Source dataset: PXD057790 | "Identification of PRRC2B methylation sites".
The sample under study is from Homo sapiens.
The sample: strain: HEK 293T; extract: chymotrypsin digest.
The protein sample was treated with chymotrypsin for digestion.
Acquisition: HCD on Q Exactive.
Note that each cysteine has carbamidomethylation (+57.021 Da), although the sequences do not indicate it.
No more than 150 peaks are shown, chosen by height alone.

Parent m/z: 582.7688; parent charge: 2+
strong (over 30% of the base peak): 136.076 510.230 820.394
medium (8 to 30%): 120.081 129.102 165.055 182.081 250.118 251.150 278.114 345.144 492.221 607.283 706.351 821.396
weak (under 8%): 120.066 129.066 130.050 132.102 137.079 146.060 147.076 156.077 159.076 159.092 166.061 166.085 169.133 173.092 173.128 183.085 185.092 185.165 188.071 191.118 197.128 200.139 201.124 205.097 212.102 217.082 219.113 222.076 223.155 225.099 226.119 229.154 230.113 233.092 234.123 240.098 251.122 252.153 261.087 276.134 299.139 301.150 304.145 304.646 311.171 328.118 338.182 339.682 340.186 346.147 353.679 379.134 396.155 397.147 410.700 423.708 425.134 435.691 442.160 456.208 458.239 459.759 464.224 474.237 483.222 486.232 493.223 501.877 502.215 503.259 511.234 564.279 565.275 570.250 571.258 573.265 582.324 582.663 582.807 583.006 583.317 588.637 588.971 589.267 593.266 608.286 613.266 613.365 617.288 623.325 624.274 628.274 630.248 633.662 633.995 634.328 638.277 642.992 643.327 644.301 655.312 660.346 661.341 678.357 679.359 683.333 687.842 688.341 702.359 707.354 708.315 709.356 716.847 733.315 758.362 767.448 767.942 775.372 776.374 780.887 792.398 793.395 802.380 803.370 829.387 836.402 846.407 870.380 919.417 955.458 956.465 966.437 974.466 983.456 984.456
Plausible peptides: {"IHSGDPVNYY": "very strong, 99%"}
Mods: none | Precursor error: -1.5 ppm | Share of listed intensity explained: 69% | Source protein: Small ribosomal subunit protein uS3 (RPS3, P23396) | Taxon: Homo sapiens
Fragment assignments:
136.076 Y immonium
137.079 Y immonium+i
169.133 internal PV-CO
182.081 y(1)
183.085 y(1)+i
197.128 internal PV
223.155 a(2)
225.099 internal HS
250.118 internal NY-CO
251.122 internal NY-CO+i
251.150 b(2)
252.153 b(2)+i
278.114 internal NY
304.145 b(6)^2
304.646 b(6)^2+i
311.171 internal PVN
338.182 b(3)
345.144 y(2)
346.147 y(2)+i
353.679 b(7)^2
397.147 internal HSGD
410.700 b(8)^2
442.160 y(3)-NH3
474.237 internal PVNY
483.222 b(9)-H2O^2
492.221 b(5)-H2O
493.223 b(5)-H2O+i
510.230 b(5)
511.234 b(5)+i
589.267 b(6)-H2O
607.283 b(6)
608.286 b(6)+i
638.277 y(5)-NH3
655.312 y(5)
678.357 a(7)
679.359 a(7)+i
688.341 b(7)-H2O
706.351 b(7)
707.354 b(7)+i
792.398 a(8)
793.395 a(8)+i
802.380 b(8)-H2O
803.370 b(8)-NH3
820.394 b(8)
821.396 b(8)+i
955.458 a(9)
956.465 a(9)+i
966.437 b(9)-NH3
983.456 b(9)
984.456 b(9)+i